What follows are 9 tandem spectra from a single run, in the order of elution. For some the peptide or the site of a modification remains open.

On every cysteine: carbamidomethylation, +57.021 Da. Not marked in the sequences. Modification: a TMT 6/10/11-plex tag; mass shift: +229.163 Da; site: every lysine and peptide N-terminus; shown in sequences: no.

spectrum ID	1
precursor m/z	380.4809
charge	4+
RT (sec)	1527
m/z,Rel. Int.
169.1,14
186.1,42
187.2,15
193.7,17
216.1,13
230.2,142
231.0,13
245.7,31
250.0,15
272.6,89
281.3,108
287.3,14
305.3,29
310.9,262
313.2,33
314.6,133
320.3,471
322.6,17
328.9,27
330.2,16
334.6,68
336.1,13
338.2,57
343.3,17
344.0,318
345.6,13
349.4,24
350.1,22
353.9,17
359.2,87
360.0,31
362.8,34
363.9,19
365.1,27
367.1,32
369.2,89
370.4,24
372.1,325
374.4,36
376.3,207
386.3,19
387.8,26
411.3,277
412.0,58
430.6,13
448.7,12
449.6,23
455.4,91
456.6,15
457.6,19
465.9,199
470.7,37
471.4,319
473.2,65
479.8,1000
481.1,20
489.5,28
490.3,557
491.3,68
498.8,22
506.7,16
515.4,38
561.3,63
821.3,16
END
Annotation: y1 +K 376.3 | y2 +N 490.3 | y2(2+) 245.7 | y3 +A 561.3 | y3(2+) 281.3 | y7(2+) 498.8 | b5(2+) 411.3 | b6(2+) +H 479.8 | b6(3+) 320.3 | b7(2+) +A 515.4 | b7(3+) 344.0 | y1-NH3 359.2 | y2+i 491.3
Peptide candidates: {"RHAINHANK": "90%"}
Error: +0.0 ppm; Observed mass: 1517.894 Da; Order taken from the database: R1-H2, A3-N5

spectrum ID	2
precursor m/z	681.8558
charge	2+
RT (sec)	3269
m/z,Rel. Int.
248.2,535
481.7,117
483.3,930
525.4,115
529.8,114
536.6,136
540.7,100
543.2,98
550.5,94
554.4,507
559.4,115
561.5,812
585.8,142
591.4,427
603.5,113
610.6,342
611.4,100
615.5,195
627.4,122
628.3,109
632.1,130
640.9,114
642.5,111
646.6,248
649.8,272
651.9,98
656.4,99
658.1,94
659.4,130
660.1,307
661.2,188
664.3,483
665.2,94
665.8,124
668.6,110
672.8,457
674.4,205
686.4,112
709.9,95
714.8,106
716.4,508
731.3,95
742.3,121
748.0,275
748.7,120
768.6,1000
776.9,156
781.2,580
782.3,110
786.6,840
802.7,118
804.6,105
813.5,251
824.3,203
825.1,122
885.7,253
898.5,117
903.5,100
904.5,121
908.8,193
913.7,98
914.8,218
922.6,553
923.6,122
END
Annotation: none made
Peptide candidates: no peptide assigned
Observed mass: 1361.697 Da

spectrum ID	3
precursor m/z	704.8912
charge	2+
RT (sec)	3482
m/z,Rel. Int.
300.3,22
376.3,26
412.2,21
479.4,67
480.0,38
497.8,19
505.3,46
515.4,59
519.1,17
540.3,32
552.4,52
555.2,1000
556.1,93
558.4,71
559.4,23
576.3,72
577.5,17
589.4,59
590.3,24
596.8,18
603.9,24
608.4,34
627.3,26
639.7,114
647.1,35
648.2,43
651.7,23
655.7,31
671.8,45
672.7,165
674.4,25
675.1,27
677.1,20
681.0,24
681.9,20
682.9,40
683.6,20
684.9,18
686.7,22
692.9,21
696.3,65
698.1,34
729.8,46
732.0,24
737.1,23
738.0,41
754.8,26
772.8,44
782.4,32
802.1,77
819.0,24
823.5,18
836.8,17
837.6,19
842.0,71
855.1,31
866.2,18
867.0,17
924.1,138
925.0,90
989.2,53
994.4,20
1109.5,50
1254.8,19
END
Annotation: y3 +PAL 300.3 | y8 782.4 | b3 +RGP 540.3 | b4 +S 627.3 | b9 1109.5 | b9(2+) 555.2 | b11(2+) +PA 639.7
Peptide candidates: {"RGPSAPAQDPAL": "75%", "none of these": "25%"}
Observed mass: 1407.768 Da

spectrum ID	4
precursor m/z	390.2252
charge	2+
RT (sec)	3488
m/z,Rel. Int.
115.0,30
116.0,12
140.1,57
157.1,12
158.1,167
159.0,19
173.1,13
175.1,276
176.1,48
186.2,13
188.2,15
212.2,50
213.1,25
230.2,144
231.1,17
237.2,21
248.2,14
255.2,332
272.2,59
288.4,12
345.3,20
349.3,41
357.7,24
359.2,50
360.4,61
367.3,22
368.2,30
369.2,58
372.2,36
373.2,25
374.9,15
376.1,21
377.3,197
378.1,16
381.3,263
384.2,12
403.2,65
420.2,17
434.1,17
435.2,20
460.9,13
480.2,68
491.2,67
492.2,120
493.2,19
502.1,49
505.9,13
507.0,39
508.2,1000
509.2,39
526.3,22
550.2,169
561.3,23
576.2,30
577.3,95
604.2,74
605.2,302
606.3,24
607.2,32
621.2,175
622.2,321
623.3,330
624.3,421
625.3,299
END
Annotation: none made
Peptide candidates: not identified
Observed mass: 778.436 Da

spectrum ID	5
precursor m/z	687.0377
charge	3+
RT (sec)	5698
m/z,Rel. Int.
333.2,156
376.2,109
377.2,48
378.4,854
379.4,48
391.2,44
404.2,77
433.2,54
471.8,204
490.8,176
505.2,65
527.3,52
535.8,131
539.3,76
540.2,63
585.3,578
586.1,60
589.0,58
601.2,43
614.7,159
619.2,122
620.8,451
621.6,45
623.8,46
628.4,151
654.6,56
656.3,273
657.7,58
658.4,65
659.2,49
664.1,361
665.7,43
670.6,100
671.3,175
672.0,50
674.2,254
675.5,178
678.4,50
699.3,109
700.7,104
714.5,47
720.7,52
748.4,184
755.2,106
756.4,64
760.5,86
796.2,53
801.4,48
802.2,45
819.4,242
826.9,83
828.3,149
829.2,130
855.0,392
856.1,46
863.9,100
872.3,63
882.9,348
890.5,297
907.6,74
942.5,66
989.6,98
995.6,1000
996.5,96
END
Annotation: none made
Peptide candidates: no reliable match
Observed mass: 2058.091 Da

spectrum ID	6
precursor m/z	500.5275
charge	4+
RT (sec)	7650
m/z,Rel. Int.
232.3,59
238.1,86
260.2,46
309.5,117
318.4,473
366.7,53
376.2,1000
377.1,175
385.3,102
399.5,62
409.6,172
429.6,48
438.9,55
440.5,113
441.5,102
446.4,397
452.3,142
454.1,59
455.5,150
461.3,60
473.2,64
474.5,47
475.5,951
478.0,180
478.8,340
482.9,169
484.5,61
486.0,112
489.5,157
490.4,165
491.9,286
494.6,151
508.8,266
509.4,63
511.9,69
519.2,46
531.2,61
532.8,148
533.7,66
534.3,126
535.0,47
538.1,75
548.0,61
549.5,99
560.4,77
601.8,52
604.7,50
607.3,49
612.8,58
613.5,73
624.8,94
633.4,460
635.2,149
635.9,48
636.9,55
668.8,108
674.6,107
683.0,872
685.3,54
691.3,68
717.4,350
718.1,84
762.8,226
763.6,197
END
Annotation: none made
Peptide candidates: no reliable match
Observed mass: 1998.081 Da

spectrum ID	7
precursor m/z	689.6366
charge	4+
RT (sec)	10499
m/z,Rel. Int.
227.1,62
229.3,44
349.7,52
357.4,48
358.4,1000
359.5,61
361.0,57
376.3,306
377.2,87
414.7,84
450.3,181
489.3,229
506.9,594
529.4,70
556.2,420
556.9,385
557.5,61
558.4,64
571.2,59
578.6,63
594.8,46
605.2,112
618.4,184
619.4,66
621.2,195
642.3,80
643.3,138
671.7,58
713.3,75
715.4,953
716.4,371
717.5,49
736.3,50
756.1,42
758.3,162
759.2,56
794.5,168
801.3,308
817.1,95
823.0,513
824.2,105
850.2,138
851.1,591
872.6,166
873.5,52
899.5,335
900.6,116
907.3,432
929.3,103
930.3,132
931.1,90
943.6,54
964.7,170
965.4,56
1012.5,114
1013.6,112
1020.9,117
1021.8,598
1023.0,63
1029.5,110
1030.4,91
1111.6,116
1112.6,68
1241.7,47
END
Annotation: y9 943.6 | y13(2+) 621.2 | y19(2+) 929.3 | y20(2+) +A 964.7 | y21(2+) +L 1020.9 | b3 +AVE 529.4 | b5 +VS 715.4 | b5(2+) 358.4 | b7 +LA 899.5 | b7(2+) 450.3 | b17(2+) 907.3 | b13(2+) or y15(2+) 758.3 | y21-NH3(2+) or y21-H2O(2+) 1012.5 | b5+i 716.4
Peptide candidates: {"AVEVSLAGALTCLGLGALSDLATPAR": "85%", "none of these": "15%"}
Error: +0.7 ppm; Observed mass: 2754.517 Da; Order taken from the database: A1-E3, V4-S5, G8-L13, G14-A17, L18-R26

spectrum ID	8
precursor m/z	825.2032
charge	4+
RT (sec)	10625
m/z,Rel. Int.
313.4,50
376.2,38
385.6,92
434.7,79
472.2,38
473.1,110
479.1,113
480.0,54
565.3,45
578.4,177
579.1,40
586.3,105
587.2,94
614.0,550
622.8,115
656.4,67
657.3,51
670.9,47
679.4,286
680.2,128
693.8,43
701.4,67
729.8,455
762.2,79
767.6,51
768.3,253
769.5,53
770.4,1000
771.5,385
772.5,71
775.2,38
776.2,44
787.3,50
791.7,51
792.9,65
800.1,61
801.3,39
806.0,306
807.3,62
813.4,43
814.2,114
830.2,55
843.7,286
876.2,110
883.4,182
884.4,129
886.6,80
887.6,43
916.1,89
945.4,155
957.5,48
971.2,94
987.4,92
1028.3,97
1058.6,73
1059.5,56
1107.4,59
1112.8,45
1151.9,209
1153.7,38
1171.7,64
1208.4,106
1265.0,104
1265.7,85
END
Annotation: none made
Peptide candidates: no confident match
Observed mass: 3296.784 Da

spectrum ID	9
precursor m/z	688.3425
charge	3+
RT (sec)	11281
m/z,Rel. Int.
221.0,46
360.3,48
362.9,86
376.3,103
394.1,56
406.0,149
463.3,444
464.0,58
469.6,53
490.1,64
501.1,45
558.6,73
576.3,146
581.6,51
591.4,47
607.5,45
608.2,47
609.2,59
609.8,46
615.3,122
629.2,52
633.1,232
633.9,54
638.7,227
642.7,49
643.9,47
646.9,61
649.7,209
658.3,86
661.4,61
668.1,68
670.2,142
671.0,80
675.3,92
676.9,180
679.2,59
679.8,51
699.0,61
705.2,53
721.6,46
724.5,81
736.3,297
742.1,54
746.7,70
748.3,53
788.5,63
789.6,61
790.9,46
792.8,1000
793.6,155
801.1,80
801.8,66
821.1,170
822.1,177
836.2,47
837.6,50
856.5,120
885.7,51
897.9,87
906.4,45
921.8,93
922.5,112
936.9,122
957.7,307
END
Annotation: none made
Peptide candidates: unidentified
Observed mass: 2062.006 Da

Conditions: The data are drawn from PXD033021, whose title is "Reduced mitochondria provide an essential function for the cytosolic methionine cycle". The sample originates from Paratrimastix pyriformis. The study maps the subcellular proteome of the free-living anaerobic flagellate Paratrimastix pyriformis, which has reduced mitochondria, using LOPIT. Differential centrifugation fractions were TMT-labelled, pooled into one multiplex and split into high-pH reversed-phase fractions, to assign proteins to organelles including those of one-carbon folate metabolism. The sample: material: cells; tmt channels: differential centrifugation subcellular fractions (LOPIT). Proteins were proteolysed with trypsin. Acquisition details: instrument Orbitrap Fusion, fragmentation CID. Fragment m/z values are accurate only to about 0.5.